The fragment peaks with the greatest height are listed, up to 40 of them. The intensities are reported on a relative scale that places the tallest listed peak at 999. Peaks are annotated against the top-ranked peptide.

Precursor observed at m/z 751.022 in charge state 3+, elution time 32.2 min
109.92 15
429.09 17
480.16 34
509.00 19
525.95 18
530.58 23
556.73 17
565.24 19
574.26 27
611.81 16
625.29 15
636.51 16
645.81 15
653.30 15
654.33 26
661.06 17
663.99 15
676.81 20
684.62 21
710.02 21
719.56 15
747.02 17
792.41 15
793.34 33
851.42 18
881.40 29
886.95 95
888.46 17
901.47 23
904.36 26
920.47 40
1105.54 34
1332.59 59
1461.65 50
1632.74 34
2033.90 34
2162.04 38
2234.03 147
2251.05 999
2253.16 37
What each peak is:
2251.05: p
1332.59: b12
1105.54: y9
2033.90: b18
1632.74: b15
480.16: b4
793.34: b8
901.47: y8-H2O
565.24: b11-NH3^2
Candidates, best first:
#1 [Gln->pyro-Glu]-QC[Carbamidomethyl]AHAGGKPQQWQTAQLC[Carbamidomethyl]AK [probable]
Theoretical neutral mass: 2250.0422 Da | Matched intensity: 59% | Bond coverage: 6 of 19 | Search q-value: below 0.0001

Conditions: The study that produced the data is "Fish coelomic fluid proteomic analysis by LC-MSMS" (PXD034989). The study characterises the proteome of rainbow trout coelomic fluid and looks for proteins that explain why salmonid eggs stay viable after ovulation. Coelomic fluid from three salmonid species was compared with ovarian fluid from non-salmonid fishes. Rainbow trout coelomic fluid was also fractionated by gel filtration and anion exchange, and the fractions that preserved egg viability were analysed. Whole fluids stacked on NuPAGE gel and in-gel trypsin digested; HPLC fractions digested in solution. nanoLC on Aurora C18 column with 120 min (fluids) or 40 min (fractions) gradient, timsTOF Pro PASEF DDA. The digest was prepared with trypsin. These spectra were measured on timsTOF Pro.